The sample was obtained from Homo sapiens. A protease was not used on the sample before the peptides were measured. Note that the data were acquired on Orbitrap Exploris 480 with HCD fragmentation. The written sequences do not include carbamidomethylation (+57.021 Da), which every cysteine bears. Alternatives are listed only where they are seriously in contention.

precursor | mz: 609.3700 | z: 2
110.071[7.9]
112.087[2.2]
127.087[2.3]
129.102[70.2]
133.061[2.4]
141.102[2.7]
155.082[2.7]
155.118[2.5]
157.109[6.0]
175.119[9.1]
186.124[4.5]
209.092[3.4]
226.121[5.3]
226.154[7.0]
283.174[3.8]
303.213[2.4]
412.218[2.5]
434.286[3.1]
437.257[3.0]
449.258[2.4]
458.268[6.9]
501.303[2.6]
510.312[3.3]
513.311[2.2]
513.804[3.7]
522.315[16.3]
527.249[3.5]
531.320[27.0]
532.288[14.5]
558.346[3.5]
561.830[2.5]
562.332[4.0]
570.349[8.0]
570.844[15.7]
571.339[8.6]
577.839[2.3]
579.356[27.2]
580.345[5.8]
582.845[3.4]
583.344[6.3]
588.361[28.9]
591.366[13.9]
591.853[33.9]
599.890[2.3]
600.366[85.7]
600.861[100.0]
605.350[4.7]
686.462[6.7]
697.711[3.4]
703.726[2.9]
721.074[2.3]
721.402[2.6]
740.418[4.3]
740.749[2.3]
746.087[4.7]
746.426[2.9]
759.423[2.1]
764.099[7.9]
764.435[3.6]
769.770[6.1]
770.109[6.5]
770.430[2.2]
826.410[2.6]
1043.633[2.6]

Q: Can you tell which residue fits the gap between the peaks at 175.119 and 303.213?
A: Here the gap is 128.094, a match for lysine (K) with its residue mass of 128.095.

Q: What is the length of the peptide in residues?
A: 9 residues in total.

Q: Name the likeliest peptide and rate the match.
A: RFLDARRKR
Certainty: high

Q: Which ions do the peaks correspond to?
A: 112.087 is imm(R-NH3), 157.109 is y(1)-H2O, 175.119 is y(1), 303.213 is y(2), 449.258 is b(7)-H2O 2+, 458.268 is b(7) 2+, 513.311 is b(8)-H2O 2+, 513.804 is b(8)-NH3 2+, 522.315 is b(8) 2+, 531.320 is y(8) 2+, 532.288 is b(4), 600.366 is precursor-H2O 2+, 600.861 is precursor-NH3 2+, 759.423 is b(6), 1043.633 is b(8)

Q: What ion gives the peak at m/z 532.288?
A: The ion b(4) gives the peak at m/z 532.288; it corresponds to the first 4 residues (RFLD), charge 1+.

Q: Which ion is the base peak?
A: What appears at m/z 600.861 is precursor-NH3 2+, namely the whole peptide after loss of ammonia.

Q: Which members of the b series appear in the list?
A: b4, b6, b7 and b8.